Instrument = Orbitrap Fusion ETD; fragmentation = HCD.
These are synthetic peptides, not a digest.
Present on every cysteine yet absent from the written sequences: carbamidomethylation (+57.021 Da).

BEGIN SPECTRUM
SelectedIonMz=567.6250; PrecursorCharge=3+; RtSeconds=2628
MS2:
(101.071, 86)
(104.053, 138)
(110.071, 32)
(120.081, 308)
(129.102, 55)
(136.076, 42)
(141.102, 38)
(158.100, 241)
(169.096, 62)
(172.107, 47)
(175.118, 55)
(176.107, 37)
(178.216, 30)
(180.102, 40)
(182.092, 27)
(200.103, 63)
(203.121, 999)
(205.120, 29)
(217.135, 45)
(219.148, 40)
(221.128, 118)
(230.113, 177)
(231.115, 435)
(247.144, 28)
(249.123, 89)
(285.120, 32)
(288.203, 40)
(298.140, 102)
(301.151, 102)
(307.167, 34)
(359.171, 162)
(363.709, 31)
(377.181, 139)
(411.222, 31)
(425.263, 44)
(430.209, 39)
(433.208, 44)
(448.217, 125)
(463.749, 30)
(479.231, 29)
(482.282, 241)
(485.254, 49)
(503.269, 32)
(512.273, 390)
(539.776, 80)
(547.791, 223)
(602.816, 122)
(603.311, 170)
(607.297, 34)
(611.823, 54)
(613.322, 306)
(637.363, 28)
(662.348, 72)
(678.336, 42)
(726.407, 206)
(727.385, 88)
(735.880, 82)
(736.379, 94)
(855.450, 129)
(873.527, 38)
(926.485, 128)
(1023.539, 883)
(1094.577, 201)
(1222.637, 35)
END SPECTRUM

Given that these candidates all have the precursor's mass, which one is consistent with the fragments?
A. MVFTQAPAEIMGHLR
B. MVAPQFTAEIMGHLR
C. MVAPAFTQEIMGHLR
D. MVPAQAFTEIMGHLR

MVFTQAPAEIMGHLR, listed as A.

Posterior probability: 99%
Matched peaks: 101.071 -> imm(Q), 104.053 -> imm(M), 110.071 -> imm(H), 120.081 -> imm(F), 141.102 -> internal-AP-28, 169.096 -> internal-AP, 172.107 -> internal-QA-28, 175.118 -> y1, 200.103 -> internal-QA, 203.121 -> a2, 219.148 -> internal-VF-28, 221.128 -> internal-FT-28, 230.113 -> internal-TQ, 231.115 -> b2, 247.144 -> internal-VF, 249.123 -> internal-FT, 288.203 -> y2, 298.140 -> internal-PAE, 301.151 -> internal-TQA, 307.167 -> y5^2, 359.171 -> internal-FTQ-18, 363.709 -> y6^2, 377.181 -> internal-FTQ, 411.222 -> internal-PAEI, 425.263 -> y3, 448.217 -> internal-FTQA, 463.749 -> y8^2, 479.231 -> b4, 482.282 -> y4, 503.269 -> y9-18^2, 512.273 -> y9^2, 547.791 -> y10^2, 602.816 -> y11-18^2, 603.311 -> y11-17^2, 607.297 -> b5, 611.823 -> y11^2, 613.322 -> y5, 662.348 -> y12^2, 678.336 -> b6, 726.407 -> y6, 735.880 -> y13^2, 736.379 -> y13^2 13C, 855.450 -> y7, 926.485 -> y8, 1023.539 -> y9, 1094.577 -> y10, 1222.637 -> y11